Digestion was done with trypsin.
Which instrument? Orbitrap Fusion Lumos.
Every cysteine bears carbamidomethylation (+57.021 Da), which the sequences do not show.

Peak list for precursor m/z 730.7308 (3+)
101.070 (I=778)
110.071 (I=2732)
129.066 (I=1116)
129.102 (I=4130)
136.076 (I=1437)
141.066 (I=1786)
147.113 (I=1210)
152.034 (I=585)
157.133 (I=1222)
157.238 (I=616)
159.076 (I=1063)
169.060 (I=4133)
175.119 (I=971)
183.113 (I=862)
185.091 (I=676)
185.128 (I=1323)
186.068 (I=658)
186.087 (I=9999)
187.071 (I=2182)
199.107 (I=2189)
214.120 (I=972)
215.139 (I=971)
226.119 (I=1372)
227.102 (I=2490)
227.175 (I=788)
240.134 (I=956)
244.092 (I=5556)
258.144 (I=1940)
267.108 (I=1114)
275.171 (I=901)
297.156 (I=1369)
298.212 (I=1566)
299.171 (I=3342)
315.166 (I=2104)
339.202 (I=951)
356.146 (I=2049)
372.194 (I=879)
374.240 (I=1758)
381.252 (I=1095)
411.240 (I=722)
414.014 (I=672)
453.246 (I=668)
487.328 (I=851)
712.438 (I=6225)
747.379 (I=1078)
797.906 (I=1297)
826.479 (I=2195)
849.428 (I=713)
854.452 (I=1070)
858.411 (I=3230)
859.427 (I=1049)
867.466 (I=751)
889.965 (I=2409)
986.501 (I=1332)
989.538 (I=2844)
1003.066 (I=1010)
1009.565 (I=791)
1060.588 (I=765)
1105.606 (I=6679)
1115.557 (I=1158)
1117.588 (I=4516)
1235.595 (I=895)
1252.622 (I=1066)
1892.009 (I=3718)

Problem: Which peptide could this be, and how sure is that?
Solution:
#1 GQLLALTIQHEKPDLEEQK (prob. 99%)

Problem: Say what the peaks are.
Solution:
b2 186.087
b2-NH3 169.060
y1-H2O 129.102
y16 1892.009
b3 299.171
y7 858.411
Imm-H 110.071
y15++ 889.965
y2-NH3 258.144
internal LLA 298.212
y8 986.501
y13++ 797.906
y1 147.113
y9 1115.557
y12++ 747.379
y14++ 854.452
y10 1252.622
y17++ 1003.066
y2 275.171
y10-NH3 1235.595
Imm-Q 101.070

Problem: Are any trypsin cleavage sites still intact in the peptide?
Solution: Zero missed sites.

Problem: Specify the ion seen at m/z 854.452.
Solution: For m/z 854.452, the assignment is y14++: the last 14 residues (LTIQHEKPDLEEQK), charge 2+.

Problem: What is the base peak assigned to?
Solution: Ion b2 is the peak at m/z 186.087: the first 2 residues (GQ), charge 1+.

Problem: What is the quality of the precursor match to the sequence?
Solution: theoretical_mz=730.7303; error=+0.6 ppm.